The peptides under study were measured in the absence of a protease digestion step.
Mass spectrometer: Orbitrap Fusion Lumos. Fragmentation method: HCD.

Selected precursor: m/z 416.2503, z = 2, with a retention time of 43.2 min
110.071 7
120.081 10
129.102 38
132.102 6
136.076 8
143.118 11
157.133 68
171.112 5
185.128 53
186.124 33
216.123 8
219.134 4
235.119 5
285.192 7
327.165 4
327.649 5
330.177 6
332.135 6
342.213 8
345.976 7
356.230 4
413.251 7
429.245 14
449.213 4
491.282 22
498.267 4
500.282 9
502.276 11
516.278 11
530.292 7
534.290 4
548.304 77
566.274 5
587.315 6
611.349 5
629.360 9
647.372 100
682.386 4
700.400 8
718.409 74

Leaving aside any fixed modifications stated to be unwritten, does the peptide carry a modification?
No.

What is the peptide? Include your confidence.
IAVGKGSSL
Probability correct: 99%
Other possibilities: none close

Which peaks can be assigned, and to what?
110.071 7 ?
120.081 10 ?
129.102 38 ?
132.102 6 y1
136.076 8 ?
143.118 11 internal AV-28
157.133 68 a2
171.112 5 internal AV
185.128 53 b2
186.124 33 internal GK
216.123 8 ?
219.134 4 y2
235.119 5 ?
285.192 7 internal VGK
327.165 4 ?
327.649 5 ?
330.177 6 internal GKGS
332.135 6 ?
342.213 8 internal VGKG
345.976 7 ?
356.230 4 internal AVGK
413.251 7 ?
429.245 14 ?
449.213 4 ?
491.282 22 y5
498.267 4 ?
500.282 9 ?
502.276 11 ?
516.278 11 ?
530.292 7 y6-18
534.290 4 ?
548.304 77 y6
566.274 5 ?
587.315 6 ?
611.349 5 ?
629.360 9 y7-18
647.372 100 y7
682.386 4 b8-18
700.400 8 b8
718.409 74 y8

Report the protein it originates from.
CCN family member 1 (CCN1, O00622), residues 199 to 207.

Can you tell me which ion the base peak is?
What appears at m/z 647.372 is y7, namely the last 7 residues (VGKGSSL), charge 1+.

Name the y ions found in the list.
y1, y2, y5, y6, y7 and y8.

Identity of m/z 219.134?
Identity of m/z 219.134: y2 - the last 2 residues (SL), charge 1+.